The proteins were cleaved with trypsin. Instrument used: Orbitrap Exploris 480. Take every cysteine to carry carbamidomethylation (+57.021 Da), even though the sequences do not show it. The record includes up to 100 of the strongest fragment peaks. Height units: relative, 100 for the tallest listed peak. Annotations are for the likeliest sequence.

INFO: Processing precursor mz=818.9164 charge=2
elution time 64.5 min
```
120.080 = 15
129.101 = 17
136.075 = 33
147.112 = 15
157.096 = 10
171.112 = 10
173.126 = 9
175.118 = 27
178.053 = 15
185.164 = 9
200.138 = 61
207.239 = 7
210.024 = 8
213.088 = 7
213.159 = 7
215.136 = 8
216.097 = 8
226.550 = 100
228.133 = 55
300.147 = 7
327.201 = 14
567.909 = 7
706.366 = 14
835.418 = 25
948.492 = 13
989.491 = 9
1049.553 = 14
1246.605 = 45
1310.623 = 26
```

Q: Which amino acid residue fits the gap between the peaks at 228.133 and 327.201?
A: Peak-to-peak difference 99.068; matches valine (V), residue mass 99.068.

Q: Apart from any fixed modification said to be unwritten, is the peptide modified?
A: Yes, as follows: oxidation on M6.

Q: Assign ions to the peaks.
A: 129.10 is internal-VG-CO | 157.10 is internal-VG | 175.12 is y1 | 185.16 is internal-IV-CO | 200.14 is a2 | 213.16 is internal-IV | 215.14 is internal-TL | 228.13 is b2 | 327.20 is b3 | 706.37 is y6 | 835.42 is y7 | 948.49 is y8 | 1049.55 is y9 | 1310.62 is y12

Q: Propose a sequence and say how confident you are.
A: {"NIVGGM[+15.9949]TLEETLTSR": "99%"}

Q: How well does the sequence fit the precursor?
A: From the calculated m/z, 818.9142, an error of +2.7 ppm follows.